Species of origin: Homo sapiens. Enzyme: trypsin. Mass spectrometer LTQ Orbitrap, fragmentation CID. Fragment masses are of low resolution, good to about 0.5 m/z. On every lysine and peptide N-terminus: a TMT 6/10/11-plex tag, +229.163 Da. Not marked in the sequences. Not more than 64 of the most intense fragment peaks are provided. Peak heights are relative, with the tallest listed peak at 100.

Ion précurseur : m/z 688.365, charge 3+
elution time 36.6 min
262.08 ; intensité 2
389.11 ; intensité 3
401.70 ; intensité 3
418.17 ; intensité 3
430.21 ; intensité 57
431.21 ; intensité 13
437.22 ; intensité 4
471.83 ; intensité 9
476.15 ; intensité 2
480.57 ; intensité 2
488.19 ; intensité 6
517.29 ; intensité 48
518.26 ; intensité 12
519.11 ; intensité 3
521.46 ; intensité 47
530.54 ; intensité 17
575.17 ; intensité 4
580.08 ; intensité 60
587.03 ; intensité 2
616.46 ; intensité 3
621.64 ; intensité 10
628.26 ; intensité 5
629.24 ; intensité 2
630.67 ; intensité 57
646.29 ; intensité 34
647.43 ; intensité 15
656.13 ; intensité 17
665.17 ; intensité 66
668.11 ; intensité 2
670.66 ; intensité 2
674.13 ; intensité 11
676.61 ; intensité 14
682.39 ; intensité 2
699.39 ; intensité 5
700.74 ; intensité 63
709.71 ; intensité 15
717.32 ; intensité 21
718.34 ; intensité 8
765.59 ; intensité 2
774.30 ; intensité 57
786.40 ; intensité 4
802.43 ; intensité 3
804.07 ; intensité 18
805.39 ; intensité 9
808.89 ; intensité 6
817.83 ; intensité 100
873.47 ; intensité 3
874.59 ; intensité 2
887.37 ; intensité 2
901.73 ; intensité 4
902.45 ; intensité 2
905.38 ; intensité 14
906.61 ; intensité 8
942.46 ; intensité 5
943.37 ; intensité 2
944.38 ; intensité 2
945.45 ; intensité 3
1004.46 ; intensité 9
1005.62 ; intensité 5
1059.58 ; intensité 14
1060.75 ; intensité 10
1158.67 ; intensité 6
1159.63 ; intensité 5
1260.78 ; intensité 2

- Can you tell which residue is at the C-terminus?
  Arginine (R).

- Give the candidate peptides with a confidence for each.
  STPTSVASVVTSAESPASR [0.99]

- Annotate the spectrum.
  * 262.08 = y2
* 401.70 = b6^2+
* 418.17 = b2
* 430.21 = y4
* 431.21 = y4 iso1
* 437.22 = b7^2+
* 517.29 = y5
* 518.26 = y5 iso1
* 521.46 = b9-H2O^2+
* 530.54 = b9^2+
* 580.08 = b10^2+
* 616.46 = b4
* 628.26 = y6-H2O
* 629.24 = y6-H2O iso1
* 630.67 = b11^2+
* 646.29 = y6
* 647.43 = y6 iso1
* 665.17 = b12-H2O^2+
* 674.13 = b12^2+
* 699.39 = y7-H2O
* 709.71 = b13^2+
* 717.32 = y7
* 718.34 = y7 iso1
* 774.30 = b14^2+
* 786.40 = y8-H2O
* 802.43 = b6
* 817.83 = b15^2+
* 873.47 = b7
* 874.59 = b7 iso1
* 887.37 = y9-H2O
* 901.73 = b17^2+
* 905.38 = y9
* 942.46 = b8-H2O
* 943.37 = b8-H2O iso1
* 945.45 = b18^2+
* 1004.46 = y10
* 1005.62 = y10 iso1
* 1059.58 = b9
* 1060.75 = b9 iso1
* 1158.67 = b10
* 1159.63 = b10 iso1

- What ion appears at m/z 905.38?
  At m/z 905.38: y9, corresponding to the last 9 residues (TSAESPASR), charge 1+.

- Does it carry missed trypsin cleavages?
  No missed sites.

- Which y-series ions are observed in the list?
  y2, y4, y5, y6, y7, y9 and y10.